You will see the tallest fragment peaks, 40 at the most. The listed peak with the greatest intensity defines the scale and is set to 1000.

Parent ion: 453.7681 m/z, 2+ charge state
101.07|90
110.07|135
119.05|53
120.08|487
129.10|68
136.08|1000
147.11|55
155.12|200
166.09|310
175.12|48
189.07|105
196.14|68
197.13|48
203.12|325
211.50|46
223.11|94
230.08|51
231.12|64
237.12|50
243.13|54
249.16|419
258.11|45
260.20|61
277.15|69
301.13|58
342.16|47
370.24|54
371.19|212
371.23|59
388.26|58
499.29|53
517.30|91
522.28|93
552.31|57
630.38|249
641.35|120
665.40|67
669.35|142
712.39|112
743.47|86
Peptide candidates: {"YLLEQIK": "60%", "YLLEQLK": "15%", "YIIEQIK": "15%"}
Identified fragments under the best match:
* 101.07 = imm Q
* 129.10 = y1-H2O
* 136.08 = imm Y
* 147.11 = y1
* 249.16 = a2
* 260.20 = y2
* 277.15 = b2
* 370.24 = y3-H2O
* 371.19 = LEQ internal
* 371.23 = y3-NH3
* 388.26 = y3
* 499.29 = y4-H2O
* 517.30 = y4
* 630.38 = y5
* 743.47 = y6

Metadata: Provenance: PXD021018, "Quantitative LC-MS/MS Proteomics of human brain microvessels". Sample from Homo sapiens. Conditions of this sample: material: brain microvessels; extract: tryptic peptides (FASP). Digestion protease: trypsin. Measured on Q Exactive HF (HCD).